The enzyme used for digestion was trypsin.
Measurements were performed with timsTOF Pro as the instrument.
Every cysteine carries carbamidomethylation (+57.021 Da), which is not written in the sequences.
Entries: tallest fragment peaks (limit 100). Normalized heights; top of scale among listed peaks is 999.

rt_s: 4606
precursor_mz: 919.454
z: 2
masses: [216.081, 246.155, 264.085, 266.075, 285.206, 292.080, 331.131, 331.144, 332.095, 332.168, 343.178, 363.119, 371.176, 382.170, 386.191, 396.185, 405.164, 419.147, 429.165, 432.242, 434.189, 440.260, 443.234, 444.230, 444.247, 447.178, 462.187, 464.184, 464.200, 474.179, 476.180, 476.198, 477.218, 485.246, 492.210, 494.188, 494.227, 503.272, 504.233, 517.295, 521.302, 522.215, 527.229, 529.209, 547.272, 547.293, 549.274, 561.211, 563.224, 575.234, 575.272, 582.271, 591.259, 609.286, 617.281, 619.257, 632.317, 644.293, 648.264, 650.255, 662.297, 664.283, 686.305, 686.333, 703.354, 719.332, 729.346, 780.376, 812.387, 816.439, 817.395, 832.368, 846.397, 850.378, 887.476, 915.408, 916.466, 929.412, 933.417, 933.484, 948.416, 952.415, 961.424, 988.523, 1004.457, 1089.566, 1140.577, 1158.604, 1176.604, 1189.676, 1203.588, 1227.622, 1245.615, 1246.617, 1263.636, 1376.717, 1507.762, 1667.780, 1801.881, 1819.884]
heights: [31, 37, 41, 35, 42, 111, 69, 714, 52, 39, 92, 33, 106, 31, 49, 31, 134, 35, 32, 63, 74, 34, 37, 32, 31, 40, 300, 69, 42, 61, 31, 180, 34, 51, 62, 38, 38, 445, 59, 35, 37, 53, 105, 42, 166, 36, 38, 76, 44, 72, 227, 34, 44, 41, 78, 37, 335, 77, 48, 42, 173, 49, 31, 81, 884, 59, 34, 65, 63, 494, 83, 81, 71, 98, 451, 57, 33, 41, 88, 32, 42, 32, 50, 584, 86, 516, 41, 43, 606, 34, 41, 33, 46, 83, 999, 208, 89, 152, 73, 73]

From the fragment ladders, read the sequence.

The 2+ precursor at m/z 919.454 corresponds to a neutral mass of 1836.893 Da.

Take water plus a proton (19.018) as the start and read the y series from the C-terminus:
y2 246.155: +227.137 = a gap that could be A + R, or L/I + N, or Q + V
y3 432.242: +186.087 = W
y4 503.272: +71.030 = A
y5 632.317: +129.045 = E
y6 703.354: +71.037 = A
y7 816.439: +113.085 = L/I
y8 887.476: +71.037 = A
y9 988.523: +101.047 = T
y10 1089.566: +101.043 = T
y11 1176.604: +87.038 = S
y12 1263.636: +87.032 = S
y13 1376.717: +113.081 = L/I
y14 1507.762: +131.045 = M
y15 1667.780: +160.018 = C(+57.02)
Beyond the last y ion, up to the whole peptide (MH+): 170.12 = a gap that could be A + V, or G + L/I

b ions: N-terminus first, starting mass one proton (1.007):
b ion 331.144: +330.137 = an open gap
b ion 462.187: +131.043 = M
b ion 575.272: +113.085 = L/I
b ion 662.297: +87.025 = S
b ion 850.378: +188.081 = a gap that could be G + M, or S + T

These singly charged ions give only part of the sequence: [170.12 Da]CMLSSTTALAEAW[227.137 Da]. I and L are not distinguished.

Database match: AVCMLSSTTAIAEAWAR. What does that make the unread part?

170.12 Da is AV, whose residues add up to 170.106.
227.137 Da is AR, whose residues add up to 227.138.
Whole peptide: calculated 1836.886 Da, measured 1836.893.

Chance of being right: 0.99
Assigned peaks:
- 246.155: y2
- 432.242: y3
- 503.272: y4
- 632.317: y5
- 703.354: y6
- 816.439: y7
- 887.476: y8
- 444.247: y8^2+
- 988.523: y9
- 1089.566: y10
- 1176.604: y11
- 1263.636: y12
- 1376.717: y13
- 1507.762: y14
- 1667.780: y15
- 331.144: b3
- 462.187: b4
- 575.272: b5
- 662.297: b6
- 850.378: b8
- 686.333: y6-NH3
- 1158.604: y11-H2O
- 1245.615: y12-H2O
- 1246.617: y12-NH3
- 644.293: b6-H2O
- 832.368: b8-H2O
- 933.417: b9-H2O
- 1004.457: b10-H2O
- 434.189: a4
- 547.272: a5
- 264.085: internal CM-CO
- 292.080: internal CM
- 332.168: internal MLS
- 405.164: internal CML
- 504.233: internal VCML